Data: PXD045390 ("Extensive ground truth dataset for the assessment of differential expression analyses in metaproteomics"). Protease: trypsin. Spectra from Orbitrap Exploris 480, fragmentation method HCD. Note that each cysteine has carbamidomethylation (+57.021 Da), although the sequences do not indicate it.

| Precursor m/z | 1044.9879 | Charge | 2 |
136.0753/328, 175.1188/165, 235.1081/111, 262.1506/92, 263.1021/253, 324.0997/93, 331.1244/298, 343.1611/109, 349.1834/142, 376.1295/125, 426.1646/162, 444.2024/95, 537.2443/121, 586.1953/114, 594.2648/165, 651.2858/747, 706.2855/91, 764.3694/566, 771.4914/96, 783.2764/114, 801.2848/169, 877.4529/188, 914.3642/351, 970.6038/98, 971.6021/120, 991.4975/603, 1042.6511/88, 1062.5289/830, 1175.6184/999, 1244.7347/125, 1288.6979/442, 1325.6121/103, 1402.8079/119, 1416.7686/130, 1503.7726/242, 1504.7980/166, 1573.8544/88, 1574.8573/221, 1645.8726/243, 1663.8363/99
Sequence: DFYCSQILANILGGGMSSR (0.90)
Modified residues: only the fixed ones | Formula: C89H141N25O29S2 | Error: -7.5 ppm | Matched intensity: 76% | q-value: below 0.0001 | Order not shown by the fragments: D1-F2, G15-M16
Identified fragments: 136.0753 -> imm Y, 175.1188 -> y1, 235.1081 -> a2, 262.1506 -> y2, 263.1021 -> b2, 324.0997 -> YC internal, 349.1834 -> y3, 376.1295 -> CSQ internal, 426.1646 -> b3, 537.2443 -> y5, 586.1953 -> b4, 594.2648 -> y6, 651.2858 -> y7, 764.3694 -> y8, 783.2764 -> b6-18, 801.2848 -> b6, 877.4529 -> y9, 914.3642 -> b7, 991.4975 -> y10, 1062.5289 -> y11, 1175.6184 -> y12, 1288.6979 -> y13, 1325.6121 -> b11, 1416.7686 -> y14